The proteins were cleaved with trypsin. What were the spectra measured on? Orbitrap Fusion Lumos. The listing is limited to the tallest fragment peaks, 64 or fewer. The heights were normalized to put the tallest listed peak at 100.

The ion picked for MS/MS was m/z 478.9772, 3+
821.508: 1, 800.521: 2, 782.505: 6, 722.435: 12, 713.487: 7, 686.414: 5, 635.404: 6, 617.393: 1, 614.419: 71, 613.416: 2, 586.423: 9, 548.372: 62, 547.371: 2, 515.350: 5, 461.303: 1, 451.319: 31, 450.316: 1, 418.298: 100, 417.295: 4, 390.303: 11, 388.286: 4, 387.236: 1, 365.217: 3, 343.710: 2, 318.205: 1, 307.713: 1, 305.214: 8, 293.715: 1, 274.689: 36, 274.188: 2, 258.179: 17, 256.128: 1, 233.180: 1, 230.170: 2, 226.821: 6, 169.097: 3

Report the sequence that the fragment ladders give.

Precursor: m/z 478.9772; charge: 3+; neutral mass: 1433.910 Da.

The y ions, taken from the C-terminus, build up from water plus a proton (19.018):
y1 451.319: +432.301 = K(+304.21)
y2 548.372: +97.053 = P
y3 635.404: +87.032 = S
y4 722.435: +87.031 = S
y5 821.508: +99.073 = V
The gap from the last y ion to the whole peptide (MH+) is 613.41, which corresponds to a gap, left open

Starting from a proton (1.007), the b series reads from the N-terminus:
b1 418.298: +417.291 = L/I with the terminal +304.21
b2 515.350: +97.052 = P
b3 614.419: +99.069 = V
b4 713.487: +99.068 = V
b5 800.521: +87.034 = S
Taking water and the last b ion from MH+ leaves 616.39 = a gap, left open

Calculated mass 1433.910 Da; matched peptide [TMTpro]-IPVVSSPK[TMTpro]. The steps do not tell L from I, so the letters chosen there are not shown by the ladders.

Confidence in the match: firm, 99%
Fragment annotation:
m/z 451.319: y1 +K[TMTpro]
m/z 548.372: y2 +P
m/z 274.689: y2²⁺
m/z 635.404: y3 +S
m/z 318.205: y3²⁺
m/z 722.435: y4 +S
m/z 821.508: y5 +V
m/z 418.298: b1 +[TMTpro]-I
m/z 515.350: b2 +P
m/z 614.419: b3 +V
m/z 713.487: b4 +V
m/z 800.521: b5 +S
m/z 617.393: y3-H2O
m/z 782.505: b5-H2O
m/z 390.303: a1
m/z 586.423: a3
m/z 305.214: whole tag